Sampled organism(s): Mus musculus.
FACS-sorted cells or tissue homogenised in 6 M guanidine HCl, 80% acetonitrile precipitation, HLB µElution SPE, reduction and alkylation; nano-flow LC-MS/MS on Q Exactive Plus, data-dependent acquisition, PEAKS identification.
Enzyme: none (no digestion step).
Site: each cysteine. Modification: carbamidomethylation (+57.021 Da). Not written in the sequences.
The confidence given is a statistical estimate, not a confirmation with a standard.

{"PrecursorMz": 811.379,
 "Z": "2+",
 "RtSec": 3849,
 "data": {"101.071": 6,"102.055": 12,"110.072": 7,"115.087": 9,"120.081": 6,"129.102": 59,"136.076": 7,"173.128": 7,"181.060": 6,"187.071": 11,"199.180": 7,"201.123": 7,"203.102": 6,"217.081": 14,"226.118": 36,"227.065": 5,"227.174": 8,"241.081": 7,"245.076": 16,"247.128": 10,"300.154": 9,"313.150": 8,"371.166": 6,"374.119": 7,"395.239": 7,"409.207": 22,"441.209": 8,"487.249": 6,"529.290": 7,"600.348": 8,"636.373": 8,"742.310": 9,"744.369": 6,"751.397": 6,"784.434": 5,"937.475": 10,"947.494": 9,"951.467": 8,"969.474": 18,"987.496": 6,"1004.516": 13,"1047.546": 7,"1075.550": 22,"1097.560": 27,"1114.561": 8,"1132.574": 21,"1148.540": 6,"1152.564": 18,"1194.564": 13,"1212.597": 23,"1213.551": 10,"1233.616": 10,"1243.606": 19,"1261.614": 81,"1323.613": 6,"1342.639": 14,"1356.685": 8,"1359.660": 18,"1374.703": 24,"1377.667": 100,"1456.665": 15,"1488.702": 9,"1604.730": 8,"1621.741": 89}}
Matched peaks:
409.207  y3
636.373  y5
751.397  y6
937.475  y7
1152.564  y9
1377.667  y11
245.076  b2
1213.551  b10
1456.665  b12
1359.660  y11-H2O
1488.702  y12-H2O
227.065  b2-H2O
217.081  a2
1621.741  parent
313.150  int(PQS)
441.209  int(PQSQ)
742.310  int(PQSQWD)
101.071  imm. Q
102.055  imm. E
120.081  imm. F
Proposed peptides: {"DEPQSQWDKVKDF": "confident"}
Modifications: none
Elemental formula: C72H104N18O25
Calculated mass: 1620.7420 Da
Matched intensity: 40%
Backbone bonds with an ion: 7 of 12
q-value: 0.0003
Residues the ladder does not order: D1-E2, P3-Q4, S5-Q6, K9-V10, K11-D12
Further peaks fit a co-eluting peptide: LGTTRAPSYGAGELLD [z=2] - y2 247.128, b6 600.348, b8 784.434, b9 947.494, b10 1004.516, b11 1075.550, b12 1132.574, b13 1261.614, b14 1374.703